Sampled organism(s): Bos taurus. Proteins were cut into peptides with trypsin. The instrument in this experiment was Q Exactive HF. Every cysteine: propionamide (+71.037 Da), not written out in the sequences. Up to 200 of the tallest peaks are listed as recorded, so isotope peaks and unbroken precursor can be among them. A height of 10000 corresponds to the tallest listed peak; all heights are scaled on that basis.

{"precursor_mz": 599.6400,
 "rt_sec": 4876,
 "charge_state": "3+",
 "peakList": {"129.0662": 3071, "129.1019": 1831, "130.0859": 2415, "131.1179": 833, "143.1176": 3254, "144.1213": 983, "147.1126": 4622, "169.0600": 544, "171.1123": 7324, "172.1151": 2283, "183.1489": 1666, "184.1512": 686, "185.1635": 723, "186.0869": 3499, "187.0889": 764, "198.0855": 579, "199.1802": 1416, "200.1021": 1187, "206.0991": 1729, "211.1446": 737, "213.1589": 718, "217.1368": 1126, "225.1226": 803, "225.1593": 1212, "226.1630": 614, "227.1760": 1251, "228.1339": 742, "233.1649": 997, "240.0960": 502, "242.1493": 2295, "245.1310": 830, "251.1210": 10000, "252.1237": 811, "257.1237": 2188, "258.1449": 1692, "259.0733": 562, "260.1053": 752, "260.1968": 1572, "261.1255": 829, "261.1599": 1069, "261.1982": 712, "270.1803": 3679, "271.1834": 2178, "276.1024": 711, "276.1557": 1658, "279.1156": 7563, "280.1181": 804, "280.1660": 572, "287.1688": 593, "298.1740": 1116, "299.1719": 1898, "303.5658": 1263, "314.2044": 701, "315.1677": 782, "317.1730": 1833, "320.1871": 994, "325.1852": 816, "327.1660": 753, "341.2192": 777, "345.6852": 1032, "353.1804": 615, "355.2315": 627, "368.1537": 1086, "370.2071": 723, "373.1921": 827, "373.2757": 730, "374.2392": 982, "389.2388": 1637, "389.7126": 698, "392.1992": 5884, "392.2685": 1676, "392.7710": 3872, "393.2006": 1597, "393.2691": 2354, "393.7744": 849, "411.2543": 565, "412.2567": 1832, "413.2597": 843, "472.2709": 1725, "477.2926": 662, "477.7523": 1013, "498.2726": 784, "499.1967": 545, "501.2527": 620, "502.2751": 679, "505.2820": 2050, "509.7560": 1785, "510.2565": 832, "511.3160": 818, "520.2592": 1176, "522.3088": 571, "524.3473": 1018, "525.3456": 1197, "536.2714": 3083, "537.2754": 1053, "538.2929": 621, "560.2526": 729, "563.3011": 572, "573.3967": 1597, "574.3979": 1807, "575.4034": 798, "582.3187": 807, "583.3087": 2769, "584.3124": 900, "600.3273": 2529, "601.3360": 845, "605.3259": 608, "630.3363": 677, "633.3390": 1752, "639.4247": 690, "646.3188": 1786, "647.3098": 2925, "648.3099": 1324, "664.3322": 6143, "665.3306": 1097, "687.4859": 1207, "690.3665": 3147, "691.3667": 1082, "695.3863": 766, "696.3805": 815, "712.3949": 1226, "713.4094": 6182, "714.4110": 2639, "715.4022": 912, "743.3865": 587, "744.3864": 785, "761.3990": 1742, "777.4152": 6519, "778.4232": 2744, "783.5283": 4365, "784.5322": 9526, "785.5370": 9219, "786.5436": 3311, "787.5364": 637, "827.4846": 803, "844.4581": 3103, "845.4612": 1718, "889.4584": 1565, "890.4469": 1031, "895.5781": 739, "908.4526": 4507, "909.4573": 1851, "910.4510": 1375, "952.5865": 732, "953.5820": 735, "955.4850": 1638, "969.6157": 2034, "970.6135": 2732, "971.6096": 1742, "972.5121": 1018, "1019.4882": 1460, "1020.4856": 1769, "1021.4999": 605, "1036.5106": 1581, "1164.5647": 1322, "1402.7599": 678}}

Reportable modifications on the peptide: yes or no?
Yes. Reportable: oxidation on M12.

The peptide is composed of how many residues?
15 residues long.

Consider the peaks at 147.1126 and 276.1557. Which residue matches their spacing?
Observed 129.0431, residue mass 129.0426, matched to glutamate (E).

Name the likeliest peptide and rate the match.
MFLLQGAQMLQM(ox)LEK
Reliability: high, 99%
Alternative assignments: none close

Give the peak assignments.
* 129.1019 = y1-H2O
* 130.0859 = y1-NH3
* 147.1126 = y1
* 251.1210 = a2
* 252.1237 = a2 isotope
* 257.1237 = int QGA
* 258.1449 = y2-H2O
* 276.1557 = y2
* 279.1156 = b2
* 280.1181 = b2 isotope
* 299.1719 = int LQG
* 355.2315 = int LLQ
* 370.2071 = int LQGA
* 373.1921 = int QML
* 389.2388 = y3
* 392.1992 = b3
* 393.2006 = b3 isotope
* 412.2567 = int LLQG
* 413.2597 = int LLQG isotope
* 505.2820 = b4
* 509.7560 = y8-H2O^2
* 510.2565 = y8-H2O^2 isotope
* 536.2714 = y4
* 537.2754 = y4 isotope
* 633.3390 = b5
* 646.3188 = y5-H2O
* 647.3098 = y5-NH3
* 648.3099 = y5-NH3 isotope
* 664.3322 = y5
* 665.3306 = y5 isotope
* 690.3665 = b6
* 691.3667 = b6 isotope
* 743.3865 = b7-H2O
* 761.3990 = b7
* 777.4152 = y6
* 778.4232 = y6 isotope
* 844.4581 = y7-CH4SO
* 845.4612 = y7-CH4SO isotope
* 889.4584 = b8
* 890.4469 = y7-H2O
* 908.4526 = y7
* 909.4573 = y7 isotope
* 972.5121 = y8-CH4SO
* 1019.4882 = y8-NH3
* 1020.4856 = b9
* 1036.5106 = y8
* 1164.5647 = y10
Likely interfering peptide: VAVLGASGGIGQPLSLLLK (3+), giving b2 171.1123, y2 260.1968, b3 270.1803, y5 573.3967, b9 712.3949, y7 783.5283